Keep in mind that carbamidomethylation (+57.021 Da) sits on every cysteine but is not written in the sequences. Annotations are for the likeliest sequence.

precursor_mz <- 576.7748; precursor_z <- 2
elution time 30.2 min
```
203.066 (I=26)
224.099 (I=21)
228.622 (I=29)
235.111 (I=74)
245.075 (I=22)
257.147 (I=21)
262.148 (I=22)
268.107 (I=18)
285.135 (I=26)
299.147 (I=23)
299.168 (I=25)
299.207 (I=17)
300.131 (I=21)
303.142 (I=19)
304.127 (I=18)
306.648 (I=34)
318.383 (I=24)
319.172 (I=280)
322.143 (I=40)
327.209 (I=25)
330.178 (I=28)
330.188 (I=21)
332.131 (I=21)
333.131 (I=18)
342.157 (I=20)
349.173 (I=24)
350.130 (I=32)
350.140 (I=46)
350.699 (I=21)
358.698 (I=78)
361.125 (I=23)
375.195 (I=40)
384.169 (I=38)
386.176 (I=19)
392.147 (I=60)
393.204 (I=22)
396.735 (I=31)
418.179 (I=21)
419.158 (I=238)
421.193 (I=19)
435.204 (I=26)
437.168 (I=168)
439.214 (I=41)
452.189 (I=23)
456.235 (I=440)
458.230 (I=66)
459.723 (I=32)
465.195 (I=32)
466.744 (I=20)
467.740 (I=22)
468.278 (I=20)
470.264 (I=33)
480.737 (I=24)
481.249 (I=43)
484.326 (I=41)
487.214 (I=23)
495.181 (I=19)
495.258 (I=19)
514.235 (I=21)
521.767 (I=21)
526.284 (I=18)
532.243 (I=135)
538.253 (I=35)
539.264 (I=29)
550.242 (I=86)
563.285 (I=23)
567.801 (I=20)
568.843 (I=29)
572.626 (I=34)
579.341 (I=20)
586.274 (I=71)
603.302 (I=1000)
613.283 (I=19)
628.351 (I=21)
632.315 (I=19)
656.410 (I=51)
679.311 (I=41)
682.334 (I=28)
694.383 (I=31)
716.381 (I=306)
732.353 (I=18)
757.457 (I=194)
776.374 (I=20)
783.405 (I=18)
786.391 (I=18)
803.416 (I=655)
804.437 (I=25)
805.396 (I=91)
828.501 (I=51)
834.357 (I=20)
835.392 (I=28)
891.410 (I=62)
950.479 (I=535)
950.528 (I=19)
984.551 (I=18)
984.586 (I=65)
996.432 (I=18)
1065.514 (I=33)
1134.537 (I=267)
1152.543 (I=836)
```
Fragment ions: b2 = 203.066; y2 = 262.148; int(FH) = 285.135; y3 = 319.172; a3 = 322.143; int(FHG) = 342.157; b3 = 350.130; y6++ = 358.698; y7-H2O++ = 393.204; b4-H2O = 419.158; b4 = 437.168; y4-NH3 = 439.214; y4 = 456.235; y8-H2O++ = 466.744; int(FSIF) = 495.258; b5-H2O = 532.243; b5 = 550.242; y5-NH3 = 586.274; y5 = 603.302; b6-H2O = 679.311; y6 = 716.381; y7-NH3 = 786.391; y7 = 803.416; b8 = 891.410; y8 = 950.479; y9 = 1065.514; parent = 1152.543
Possible peptides: {"SDFSIFHGSR": "99%"}
PTMs: none
Molecular formula: C51H73N15O16
Calculated monoisotopic mass: 1151.5360 Da
Share of listed intensity explained: 68%
Backbone bonds with an ion: 8 of 9
Source protein: Glycosyltransferase (CCNA_03747, A0A0H3CCD2)
Location: 232-241
Organism: Caulobacter vibrioides
Order not fixed by the main ion series: S9-R10

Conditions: Species sampled: Caulobacter vibrioides NA1000. Sample conditions: strain: NA1000; material: whole cells. The protein sample was treated with trypsin for digestion. The mass spectrometer was timsTOF Pro.